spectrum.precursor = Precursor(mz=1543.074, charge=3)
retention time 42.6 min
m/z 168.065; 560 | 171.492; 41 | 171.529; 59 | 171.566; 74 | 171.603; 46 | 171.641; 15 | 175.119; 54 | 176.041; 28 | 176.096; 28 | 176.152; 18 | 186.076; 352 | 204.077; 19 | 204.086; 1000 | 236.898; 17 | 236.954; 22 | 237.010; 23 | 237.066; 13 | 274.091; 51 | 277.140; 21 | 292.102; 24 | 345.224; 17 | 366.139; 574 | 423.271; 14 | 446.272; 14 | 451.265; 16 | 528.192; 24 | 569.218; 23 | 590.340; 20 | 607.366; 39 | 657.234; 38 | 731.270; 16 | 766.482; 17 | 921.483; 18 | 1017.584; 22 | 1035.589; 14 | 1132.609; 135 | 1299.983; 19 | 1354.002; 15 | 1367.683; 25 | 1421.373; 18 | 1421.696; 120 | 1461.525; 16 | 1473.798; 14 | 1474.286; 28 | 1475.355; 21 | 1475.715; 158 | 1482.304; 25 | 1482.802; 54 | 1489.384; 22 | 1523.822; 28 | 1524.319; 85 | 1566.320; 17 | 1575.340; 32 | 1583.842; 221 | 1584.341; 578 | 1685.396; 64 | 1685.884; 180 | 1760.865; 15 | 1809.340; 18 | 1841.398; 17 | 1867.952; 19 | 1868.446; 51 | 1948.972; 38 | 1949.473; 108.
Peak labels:
  175.119 y1 +R
  345.224 y3 +GL
  446.272 y4 +T
  921.483 y8
  451.265 b4
  607.366 b5 +R
  1017.584 b9
  1132.609 b10 +D
  1475.715 y14-NH3
  590.340 b5-NH3
  423.271 a4
  168.065 oxonium HexNAc-2H2O
  186.076 oxonium HexNAc-H2O
  204.086 oxonium HexNAc
  366.139 oxonium HexHexNAc
  528.192 oxonium Hex2HexNAc
  1482.304 Y0 2+
  1583.842 Y1 2+
  1482.802 Y0 2+ isotope
  1584.341 Y1 2+ isotope
First choice: LSLHRPALEDLLLGSEANLTC[+57.0215]TLTGLR plus an N-glycan near 1664 Da; its composition is open
Chance of being right: 0.90
Not ruled out: none found
Neutral mass: 4626.200 Da

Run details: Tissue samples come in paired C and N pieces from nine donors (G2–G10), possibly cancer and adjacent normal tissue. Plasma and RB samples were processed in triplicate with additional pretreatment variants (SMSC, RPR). Sample conditions: material: plasma. Digestion protease: trypsin. Fragmentation = HCD.